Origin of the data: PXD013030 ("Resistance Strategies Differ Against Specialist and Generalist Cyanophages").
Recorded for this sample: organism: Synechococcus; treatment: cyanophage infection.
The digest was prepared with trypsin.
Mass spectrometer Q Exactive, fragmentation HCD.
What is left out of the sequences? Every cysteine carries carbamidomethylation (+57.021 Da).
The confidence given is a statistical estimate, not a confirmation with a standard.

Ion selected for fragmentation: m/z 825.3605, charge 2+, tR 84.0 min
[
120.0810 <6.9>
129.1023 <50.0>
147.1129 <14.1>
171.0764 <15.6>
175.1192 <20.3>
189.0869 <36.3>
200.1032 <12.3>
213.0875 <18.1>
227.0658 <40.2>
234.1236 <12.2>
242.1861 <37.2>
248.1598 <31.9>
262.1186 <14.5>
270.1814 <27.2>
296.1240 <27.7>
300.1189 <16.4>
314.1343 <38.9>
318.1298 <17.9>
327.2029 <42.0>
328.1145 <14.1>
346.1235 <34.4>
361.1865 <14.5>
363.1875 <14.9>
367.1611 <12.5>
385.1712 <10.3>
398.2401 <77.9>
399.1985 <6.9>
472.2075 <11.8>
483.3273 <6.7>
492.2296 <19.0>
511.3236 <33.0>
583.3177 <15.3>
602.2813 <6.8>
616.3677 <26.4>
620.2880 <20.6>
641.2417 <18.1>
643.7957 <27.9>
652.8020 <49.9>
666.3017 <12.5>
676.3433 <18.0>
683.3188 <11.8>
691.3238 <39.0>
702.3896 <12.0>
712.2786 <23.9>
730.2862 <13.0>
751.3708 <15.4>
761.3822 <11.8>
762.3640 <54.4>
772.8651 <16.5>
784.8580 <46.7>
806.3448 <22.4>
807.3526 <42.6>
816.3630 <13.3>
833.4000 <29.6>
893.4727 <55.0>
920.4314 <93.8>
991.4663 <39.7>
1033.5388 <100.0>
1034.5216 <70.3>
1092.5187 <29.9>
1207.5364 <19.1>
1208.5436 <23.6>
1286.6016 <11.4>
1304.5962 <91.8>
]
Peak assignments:
m/z 129.1023: y1-H2O
m/z 147.1129: y1
m/z 200.1032: int AQ
m/z 213.0875: int PD
m/z 227.0658: b2-H2O
m/z 248.1598: y2
m/z 296.1240: int DTP-H2O
m/z 314.1343: int DTP
m/z 318.1298: a3
m/z 328.1145: b3-H2O
m/z 346.1235: b3
m/z 363.1875: y3
m/z 385.1712: int PDTA
m/z 492.2296: y4
m/z 602.2813: y5-H2O
m/z 620.2880: y5
m/z 641.2417: b6-H2O
m/z 643.7957: y13-H2O++
m/z 652.8020: y13++
m/z 691.3238: y6
m/z 712.2786: b7-H2O
m/z 730.2862: b7
m/z 762.3640: y7
m/z 816.3630: precursor-H2O++
m/z 833.4000: y8
m/z 920.4314: y9
m/z 991.4663: y10
m/z 1092.5187: y11
m/z 1207.5364: y12
m/z 1208.5436: y12 isotope
m/z 1304.5962: y13
Candidate sequences:
- (ac)-SDTPDTASAAAQEDTK | 99%
Mods: acetylation on the N-terminus | Monoisotopic mass: 1648.7064 Da | Share of listed intensity explained: 52% | Precursor neutral mass: 1648.706 Da | Stretches of unproven order: S1-T3